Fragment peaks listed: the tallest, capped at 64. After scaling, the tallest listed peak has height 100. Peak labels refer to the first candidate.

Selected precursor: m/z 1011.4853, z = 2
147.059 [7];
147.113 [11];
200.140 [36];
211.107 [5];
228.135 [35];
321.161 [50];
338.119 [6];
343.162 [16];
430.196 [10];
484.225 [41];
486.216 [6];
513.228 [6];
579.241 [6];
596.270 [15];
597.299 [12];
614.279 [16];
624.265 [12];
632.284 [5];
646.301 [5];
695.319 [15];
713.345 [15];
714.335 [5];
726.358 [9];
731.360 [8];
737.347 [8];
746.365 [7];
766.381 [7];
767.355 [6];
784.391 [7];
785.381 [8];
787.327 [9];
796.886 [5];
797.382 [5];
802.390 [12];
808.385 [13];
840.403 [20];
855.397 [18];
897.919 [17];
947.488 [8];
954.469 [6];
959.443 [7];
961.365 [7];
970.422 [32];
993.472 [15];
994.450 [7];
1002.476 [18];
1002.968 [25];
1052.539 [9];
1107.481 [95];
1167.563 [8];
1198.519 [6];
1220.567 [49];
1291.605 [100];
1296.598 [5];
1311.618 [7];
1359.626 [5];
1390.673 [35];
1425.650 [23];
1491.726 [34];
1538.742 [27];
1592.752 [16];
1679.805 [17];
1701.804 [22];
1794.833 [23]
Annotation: y1 at 147.113 | a2 at 200.140 | b2-NH3 at 211.107 | b2 at 228.135 | y2 at 321.161 | int. YC[Propionamide] at 338.119 | b3 at 343.162 | b4 at 430.196 | y3 at 484.225 | b5-H2O at 513.228 | b6-H2O at 614.279 | b6 at 632.284 | y10 2+ at 646.301 | b7-H2O at 713.345 | b7-NH3 at 714.335 | y5 at 726.358 | b7 at 731.360 | y12 2+ at 746.365 | b8-H2O at 784.391 | y13 2+ at 796.886 | y13 2+ isotope at 797.382 | b8 at 802.390 | y14 2+ at 840.403 | y6 at 855.397 | y15 2+ at 897.919 | y16 2+ at 954.469 | y7 at 970.422 | precursor-H2O 2+ at 1002.476 | precursor-NH3 2+ at 1002.968 | b10 at 1052.539 | y8 at 1107.481 | b11 at 1167.563 | y9 at 1220.567 | y10 at 1291.605 | b12 at 1296.598 | y11 at 1390.673 | b13 at 1425.650 | y12 at 1491.726 | b14 at 1538.742 | y13 at 1592.752 | y14 at 1679.805 | b15 at 1701.804 | y15 at 1794.833
Rank 1: NLDSTTVAIHDEEIYC[Propionamide]K (90%)
PTMs: propionamide on C16
Theoretical neutral mass: 2020.9412 Da
Precursor error: +7.4 ppm
Share of listed intensity explained: 83%
Bond coverage: 16 of 16
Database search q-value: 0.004
Source protein: Cysteine and glycine-rich protein 2 (CSRP2, Q16527)
Protein positions: 43-59
Species: Homo sapiens
Observed mass: 2020.956 Da

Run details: Organism: Homo sapiens. Recorded for this sample: strain: HEK293T; material: cells; genotype: overexpression of Flag-tagged human RIPK1; treatment: anti-Flag pull-down of Flag-RIPK1; extract: anti-Flag immunoprecipitate, in-gel tryptic digest. The sample was digested using trypsin. These are HCD spectra acquired on Orbitrap Fusion.